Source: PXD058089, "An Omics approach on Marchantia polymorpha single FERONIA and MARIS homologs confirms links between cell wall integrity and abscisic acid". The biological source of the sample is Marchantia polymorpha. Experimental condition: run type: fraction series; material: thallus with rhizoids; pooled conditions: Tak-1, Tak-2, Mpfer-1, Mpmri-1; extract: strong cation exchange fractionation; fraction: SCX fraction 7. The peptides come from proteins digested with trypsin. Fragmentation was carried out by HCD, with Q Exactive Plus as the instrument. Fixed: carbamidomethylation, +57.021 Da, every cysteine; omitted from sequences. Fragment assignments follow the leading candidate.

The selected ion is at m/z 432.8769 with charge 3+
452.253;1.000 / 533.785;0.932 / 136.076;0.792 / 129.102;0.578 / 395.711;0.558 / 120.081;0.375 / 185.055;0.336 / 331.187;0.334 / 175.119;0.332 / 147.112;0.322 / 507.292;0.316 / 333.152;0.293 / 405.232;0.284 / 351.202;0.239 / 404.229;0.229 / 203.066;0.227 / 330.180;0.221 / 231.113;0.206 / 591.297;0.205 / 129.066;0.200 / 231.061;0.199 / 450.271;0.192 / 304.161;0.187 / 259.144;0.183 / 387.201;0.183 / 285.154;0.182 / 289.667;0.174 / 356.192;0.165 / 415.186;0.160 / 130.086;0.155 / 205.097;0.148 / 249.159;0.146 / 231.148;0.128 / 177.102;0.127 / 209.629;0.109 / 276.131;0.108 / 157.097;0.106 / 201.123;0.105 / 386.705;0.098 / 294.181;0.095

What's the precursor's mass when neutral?
Subtract 1.00728 from the m/z and multiply the result by 3: 1295.609 Da.

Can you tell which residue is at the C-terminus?
R (arginine).

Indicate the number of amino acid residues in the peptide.
Peptide length = 10 residues.

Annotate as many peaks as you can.
y1 at 175.119 | y3 2+ at 209.629 | y5 2+ at 331.187 | y6 2+ at 395.711 | y7 2+ at 452.253 | y8 2+ at 533.785 | y8 3+ at 356.192 | y9 2+ at 591.297 | b2 at 231.061 | y6-H2O 2+ at 386.705 | y6-NH3 2+ at 387.201 | a2 at 203.066 | immonium Y at 136.076

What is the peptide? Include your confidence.
DDYIEKDRSR 99%